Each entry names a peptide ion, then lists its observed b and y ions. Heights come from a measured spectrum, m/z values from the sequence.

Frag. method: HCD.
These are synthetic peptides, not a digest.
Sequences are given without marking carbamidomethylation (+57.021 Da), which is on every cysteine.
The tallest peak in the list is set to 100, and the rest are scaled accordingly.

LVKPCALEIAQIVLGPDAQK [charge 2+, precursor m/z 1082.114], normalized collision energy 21
213.160	9	b(2)
341.255	18	b(3)
346.208	34	y(3)
558.288	21	y(5)
615.310	88	y(6)
669.375	10	b(6)
728.394	37	y(7)
782.459	18	b(7)
827.462	40	y(8)
911.502	20	b(8)
911.990	83	y(17)(2+)
940.546	9	y(9)
976.038	100	y(18)(2+)
1009.061	8	b(19)(2+)
1024.586	32	b(9)
1025.572	18	y(19)(2+)
1068.605	23	y(10)
1095.623	24	b(10)
1139.642	36	y(11)
1252.726	11	y(12)
1336.766	26	b(12)
1381.769	17	y(13)
1435.834	22	b(13)
1494.853	10	y(14)
1548.918	47	b(14)
1605.940	17	b(15)
1822.973	62	y(17)

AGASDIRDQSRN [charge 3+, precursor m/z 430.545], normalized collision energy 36
129.066	23	b(2)
133.061	3	y(1)
200.103	2	b(3)
289.162	1	y(2)
376.194	4	y(3)
388.194	4	y(6)(2+)
444.736	100	y(7)(2+)
502.249	11	y(8)(2+)
504.252	19	y(4)
545.765	24	y(9)(2+)
581.284	18	y(10)(2+)
609.795	54	y(11)(2+)
619.279	16	y(5)

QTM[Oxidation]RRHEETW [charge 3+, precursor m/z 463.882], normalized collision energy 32
205.097	74	y(1)
306.145	31	y(2)
429.199	23	y(6)(2+)
478.230	22	b(7)(2+)
542.751	100	b(8)(2+)
593.275	56	b(9)(2+)
631.291	10	y(9)(2+)

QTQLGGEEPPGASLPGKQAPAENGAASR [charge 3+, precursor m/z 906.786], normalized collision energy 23
175.119	1	y(1)
230.114	9	b(2)
262.151	1	y(2)
333.188	1	y(3)
358.172	15	b(3)
436.715	3	y(9)(2+)
461.247	1	y(5)
471.256	12	b(4)
528.278	4	b(5)
575.290	3	y(6)
585.299	2	b(6)
600.310	1	y(12)(2+)
628.821	2	y(13)(2+)
677.347	30	y(14)(2+)
704.332	1	y(7)
714.342	4	b(7)
733.889	3	y(15)(2+)
775.369	1	y(8)
777.405	4	y(16)(2+)
812.924	1	y(17)(2+)
824.420	4	b(17)(2+)
841.434	2	y(18)(2+)
843.384	9	b(8)
872.422	19	y(9)
888.450	1	b(18)(2+)
889.961	9	y(19)(2+)
923.968	2	b(19)(2+)
938.487	100	y(20)(2+)
943.459	7	y(10)
1003.008	18	y(21)(2+)
1067.530	8	y(22)(2+)
1071.518	5	y(11)
1072.535	2	b(22)(2+)
1096.041	20	y(23)(2+)
1124.551	60	y(24)(2+)
1165.548	1	b(12)
1181.093	19	y(25)(2+)
1245.123	7	y(26)(2+)
1252.580	1	b(13)
1256.634	1	y(13)
1295.646	1	y(27)(2+)
1353.687	10	y(14)
1365.664	2	b(14)
1466.771	1	y(15)
1553.803	1	y(16)
1778.914	1	y(19)

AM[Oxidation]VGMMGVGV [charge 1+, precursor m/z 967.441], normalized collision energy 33
175.108	20	y(2)
219.080	99	b(2)
274.176	9	y(3)
318.148	35	b(3)
331.198	7	y(4)
375.170	100	b(4)
462.238	19	y(5)
506.210	61	b(5)
637.251	7	b(6)
694.272	23	b(7)
850.362	6	b(9)

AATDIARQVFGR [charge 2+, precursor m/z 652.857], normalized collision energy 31
143.081	12	b(2)
175.119	30	y(1)
232.140	8	y(2)
244.129	4	b(3)
359.156	13	b(4)
379.209	11	y(3)
381.722	2	y(6)(2+)
414.222	3	b(8)(2+)
417.241	3	y(7)(2+)
472.240	4	b(5)
473.783	100	y(8)(2+)
478.277	4	y(4)
531.296	7	y(9)(2+)
537.291	2	b(10)(2+)
543.277	2	b(6)
581.820	3	y(10)(2+)
606.336	13	y(5)
617.339	4	y(11)(2+)
699.378	7	b(7)
762.437	2	y(6)
827.437	5	b(8)
926.505	11	b(9)
1073.574	8	b(10)
1130.595	12	b(11)